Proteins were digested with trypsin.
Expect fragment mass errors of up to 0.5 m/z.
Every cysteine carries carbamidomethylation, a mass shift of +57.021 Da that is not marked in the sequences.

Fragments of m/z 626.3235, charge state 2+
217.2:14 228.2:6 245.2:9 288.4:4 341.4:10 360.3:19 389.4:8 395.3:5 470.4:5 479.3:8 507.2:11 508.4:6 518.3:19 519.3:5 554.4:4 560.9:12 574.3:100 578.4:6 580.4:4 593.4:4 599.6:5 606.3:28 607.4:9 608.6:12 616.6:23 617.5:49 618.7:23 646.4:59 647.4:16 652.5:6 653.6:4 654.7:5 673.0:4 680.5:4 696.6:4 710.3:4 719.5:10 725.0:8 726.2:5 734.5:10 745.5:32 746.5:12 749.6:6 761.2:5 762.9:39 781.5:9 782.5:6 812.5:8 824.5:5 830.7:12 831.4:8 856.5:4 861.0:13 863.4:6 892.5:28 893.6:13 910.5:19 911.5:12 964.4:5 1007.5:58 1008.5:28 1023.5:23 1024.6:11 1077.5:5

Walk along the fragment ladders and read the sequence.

Precursor: m/z 626.3235; charge: 2+; neutral mass: 1250.632 Da.

The y-ion series, read from the C-terminus, with a start of 19.018 (water plus a proton):
y(n) 389.4: +370.4 = a stretch that the mass alone does not identify
y(n) 518.3: +128.9 = E
y(n) 646.4: +128.1 = K/Q
y(n) 745.5: +99.1 = V
y(n) 892.5: +147.0 = F
y(n) 1007.5: +115.0 = D
Last y -> MH+ (whole peptide): 244.1 = a gap consistent with D + E, or F + P, or L/I + M, or M(+15.99) + P

b ladder, read from the N-terminal end, beginning with a proton (1.007):
b2 245.2: +244.2 = a gap consistent with D + E, or F + P, or L/I + M, or M(+15.99) + P
b3 360.3: +115.1 = D
b4 507.2: +146.9 = F
b5 606.3: +99.1 = V
b6 734.5: +128.2 = K/Q
b7 863.4: +128.9 = E
b8 964.4: +101.0 = T
b9 1077.5: +113.1 = L/I
End of the b ladder to MH+ - H2O: 156.1 = R

Reading, N- to C-terminus: {244.2}DFV(K/Q)ETLR (unresolved stretches are given as masses). L = Leu or Ile.

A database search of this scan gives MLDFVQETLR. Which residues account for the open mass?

ML weighs 244.125, for the gap of 244.2.
Its calculated mass is 1250.633 Da, and the precursor gives 1250.632.

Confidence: 85%
Could also be: IMDFVQETLR (15%)
Peak identities for the leading candidate: 217.2 (a2) | 228.2 (b2-NH3) | 245.2 (b2) | 360.3 (b3) | 389.4 (y3) | 479.3 (a4) | 507.2 (b4) | 518.3 (y4) | 519.3 (y4 iso1) | 560.9 (y9²⁺) | 606.3 (b5) | 607.4 (b5 iso1) | 617.5 (precursor-H2O²⁺) | 646.4 (y5) | 647.4 (y5 iso1) | 734.5 (b6) | 745.5 (y6) | 746.5 (y6 iso1) | 863.4 (b7) | 892.5 (y7) | 893.6 (y7 iso1) | 964.4 (b8) | 1007.5 (y8) | 1008.5 (y8 iso1) | 1077.5 (b9)